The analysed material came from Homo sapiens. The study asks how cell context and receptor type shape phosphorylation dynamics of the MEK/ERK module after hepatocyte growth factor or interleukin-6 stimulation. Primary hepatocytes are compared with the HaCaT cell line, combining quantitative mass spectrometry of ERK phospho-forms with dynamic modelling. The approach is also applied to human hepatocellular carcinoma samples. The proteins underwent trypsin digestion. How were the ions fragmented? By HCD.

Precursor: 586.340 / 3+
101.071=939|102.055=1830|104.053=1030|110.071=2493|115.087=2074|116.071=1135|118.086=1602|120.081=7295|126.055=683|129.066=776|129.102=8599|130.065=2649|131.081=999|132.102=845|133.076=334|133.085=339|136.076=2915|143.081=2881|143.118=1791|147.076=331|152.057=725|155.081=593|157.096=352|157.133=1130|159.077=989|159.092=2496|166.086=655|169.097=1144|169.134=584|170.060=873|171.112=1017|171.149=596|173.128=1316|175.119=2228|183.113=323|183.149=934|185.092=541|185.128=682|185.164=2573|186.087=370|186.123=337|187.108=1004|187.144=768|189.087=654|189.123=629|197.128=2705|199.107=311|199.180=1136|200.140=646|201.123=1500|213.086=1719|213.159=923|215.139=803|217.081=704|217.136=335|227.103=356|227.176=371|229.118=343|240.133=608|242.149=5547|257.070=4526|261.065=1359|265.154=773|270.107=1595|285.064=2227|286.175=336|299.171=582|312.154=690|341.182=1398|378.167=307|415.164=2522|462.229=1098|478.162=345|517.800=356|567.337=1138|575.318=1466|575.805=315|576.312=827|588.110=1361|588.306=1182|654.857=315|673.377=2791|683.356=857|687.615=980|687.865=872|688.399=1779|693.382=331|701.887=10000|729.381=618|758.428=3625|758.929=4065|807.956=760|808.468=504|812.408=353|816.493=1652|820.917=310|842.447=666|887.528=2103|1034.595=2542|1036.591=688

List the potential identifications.
1. AAVIGPDVFAKLLSAER, 99%

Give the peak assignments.
mz,ion
175.12,y1
462.23,y4
575.32,y5
688.40,y6
816.49,y7
887.53,y8
1034.60,y9
517.80,y9²⁺
567.34,y10²⁺
673.38,y12²⁺
701.89,y13²⁺
758.43,y14²⁺
807.96,y15²⁺
143.08,b2
242.15,b3
115.09,a2
270.11,internal-GPD
312.15,internal-PDV
102.06,imm(E)
120.08,imm(F)
758.93,y14²⁺ M+1

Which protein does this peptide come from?
Epiplakin (EPPK1, P58107), residues 670 to 686.